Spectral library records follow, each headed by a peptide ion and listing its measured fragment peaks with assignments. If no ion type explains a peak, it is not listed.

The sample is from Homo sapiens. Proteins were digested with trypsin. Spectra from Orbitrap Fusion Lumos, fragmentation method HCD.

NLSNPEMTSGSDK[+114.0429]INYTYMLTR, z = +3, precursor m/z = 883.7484
200.139[729] a2
211.110[111] b2-NH3
227.101[179] internal-PE
228.134[575] b2
276.169[191] y2
315.167[143] b3
389.249[134] y3
411.200[159] b4-H2O
683.359[201] y5
784.402[357] y6
947.461[247] y7
1061.505[558] y8
1102.015[133] y18-H2O++
1111.019[635] y18++
1111.518[1000] y18++ iso1
1174.587[203] y9
1175.588[268] y9 iso1
1762.838[190] y14
Reliability: firm, 99%